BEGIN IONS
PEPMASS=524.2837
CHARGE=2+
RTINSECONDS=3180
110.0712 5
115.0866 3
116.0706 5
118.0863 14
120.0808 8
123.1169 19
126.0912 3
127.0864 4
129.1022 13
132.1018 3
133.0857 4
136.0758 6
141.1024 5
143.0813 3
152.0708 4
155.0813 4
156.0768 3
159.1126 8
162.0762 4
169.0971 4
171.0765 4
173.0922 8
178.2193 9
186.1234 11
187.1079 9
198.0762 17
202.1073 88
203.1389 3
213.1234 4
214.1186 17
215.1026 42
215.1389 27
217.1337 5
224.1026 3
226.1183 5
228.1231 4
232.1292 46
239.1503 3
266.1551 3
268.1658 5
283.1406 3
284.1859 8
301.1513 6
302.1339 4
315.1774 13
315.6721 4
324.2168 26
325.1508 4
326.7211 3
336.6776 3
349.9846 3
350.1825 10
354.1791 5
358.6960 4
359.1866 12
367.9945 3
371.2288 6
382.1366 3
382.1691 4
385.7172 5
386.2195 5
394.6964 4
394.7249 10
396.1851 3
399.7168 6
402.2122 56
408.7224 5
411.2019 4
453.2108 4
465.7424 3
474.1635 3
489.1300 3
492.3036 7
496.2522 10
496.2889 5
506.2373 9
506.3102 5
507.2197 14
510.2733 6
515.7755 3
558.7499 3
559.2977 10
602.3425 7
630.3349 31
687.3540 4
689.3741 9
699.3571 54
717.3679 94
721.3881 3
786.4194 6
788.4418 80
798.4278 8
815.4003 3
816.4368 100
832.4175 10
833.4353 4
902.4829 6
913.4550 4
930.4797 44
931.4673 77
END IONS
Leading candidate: ASRPFASVNV [very high, 99%]
Calculated mass: 1046.5509 Da; Precursor mass error: +1.9 ppm; Explained intensity: 49%; Taxon: Homo sapiens
Labelled peaks: 118.09 y1, 120.08 imm(F), 214.12 y2-H2O, 215.10 y2-NH3, 232.13 y2, 283.14 internal SVN-H2O, 301.15 internal SVN, 315.18 b3, 315.67 b6++, 350.18 b7-H2O++, 359.19 b7++, 399.72 b8-H2O++, 408.72 b8++, 465.74 b9++, 559.30 b5, 602.34 a6, 630.33 b6, 689.37 a7, 699.36 b7-H2O, 717.37 b7, 788.44 a8, 798.43 b8-H2O, 816.44 b8, 902.48 a9, 913.46 b9-NH3, 930.48 b9

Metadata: The sample material stems from Homo sapiens. Recorded for this sample: extract: HLA-I bound peptides (immunoprecipitation). Prep note: protease digestion skipped. Instrument: Orbitrap Fusion Lumos, HCD.